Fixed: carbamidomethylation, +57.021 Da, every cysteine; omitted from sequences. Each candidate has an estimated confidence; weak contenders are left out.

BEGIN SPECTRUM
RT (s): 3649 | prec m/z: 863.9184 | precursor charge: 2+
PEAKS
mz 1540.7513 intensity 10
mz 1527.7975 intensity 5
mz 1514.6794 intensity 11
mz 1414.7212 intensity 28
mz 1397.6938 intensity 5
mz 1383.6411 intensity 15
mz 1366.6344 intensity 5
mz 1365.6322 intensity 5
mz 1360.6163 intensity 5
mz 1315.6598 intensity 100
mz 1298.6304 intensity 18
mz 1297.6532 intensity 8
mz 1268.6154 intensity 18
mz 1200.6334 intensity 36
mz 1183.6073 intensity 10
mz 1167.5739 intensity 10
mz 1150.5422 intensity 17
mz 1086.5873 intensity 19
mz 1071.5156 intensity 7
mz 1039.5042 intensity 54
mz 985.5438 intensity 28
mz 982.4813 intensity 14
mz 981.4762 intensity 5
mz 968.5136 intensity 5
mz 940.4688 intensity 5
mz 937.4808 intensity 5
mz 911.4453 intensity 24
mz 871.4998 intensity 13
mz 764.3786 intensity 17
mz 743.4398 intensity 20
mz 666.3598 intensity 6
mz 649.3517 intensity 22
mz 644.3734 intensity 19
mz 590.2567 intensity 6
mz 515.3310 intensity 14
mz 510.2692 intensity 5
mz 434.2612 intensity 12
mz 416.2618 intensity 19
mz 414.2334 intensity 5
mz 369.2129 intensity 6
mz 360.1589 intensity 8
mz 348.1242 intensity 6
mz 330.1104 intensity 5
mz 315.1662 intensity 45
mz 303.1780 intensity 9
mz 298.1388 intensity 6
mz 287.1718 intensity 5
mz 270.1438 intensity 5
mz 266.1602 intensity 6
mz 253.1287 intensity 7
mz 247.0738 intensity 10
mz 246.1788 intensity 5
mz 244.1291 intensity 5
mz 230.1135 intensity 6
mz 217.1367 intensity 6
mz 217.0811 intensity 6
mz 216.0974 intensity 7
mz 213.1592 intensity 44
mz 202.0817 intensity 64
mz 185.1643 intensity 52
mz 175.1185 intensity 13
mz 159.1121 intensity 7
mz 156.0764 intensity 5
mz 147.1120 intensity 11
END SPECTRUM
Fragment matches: {"y(1) +K": 147.1120, "y(2) +V": 246.1788, "y(4) +ST": 434.2612, "y(6) +SQ": 649.3517, "y(7) +D": 764.3786, "y(8) +F": 911.4453, "y(9) +A": 982.4813, "y(10) +G": 1039.5042, "y(11) +Q": 1167.5739, "y(12) +T": 1268.6154, "y(13) +D": 1383.6411, "y(14) +M": 1514.6794, "b(2) +VL": 213.1592, "y(11)-NH3": 1150.5422, "y(13)-H2O": 1365.6322, "a(2)": 185.1643, "internal-MDT-H2O": 330.1104, "internal-MDT": 348.1242, "internal-LMD": 360.1589, "y(13)-H2O isotope": 1366.6344}
Putative IDs:
  VLMDTQGAFDSQSTVK | 0.99
Chemical formula: C73H119N19O27S
Calculated mass: 1725.8244 Da
Mass error: -1.2 ppm
Share of listed intensity explained: 37%
Backbone bonds with an ion: 12 of 15
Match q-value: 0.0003
Protein match: Atlastin-3 (ATL3, Q6DD88)
Position in protein: 139-154
Organism: Homo sapiens
Measured neutral mass: 1725.822 Da
Specificity: one end was not made by the enzyme
Residues whose order the peaks leave open: V1-L2, S11-Q12, S13-T14

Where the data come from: Sample from Homo sapiens. The sample: material: retinal pigment epithelium, organelle-enriched fraction; clinical group: no AMD (Minnesota Grading System stage 1). Protease for the digest: trypsin. Acquisition was done on Orbitrap Fusion Lumos.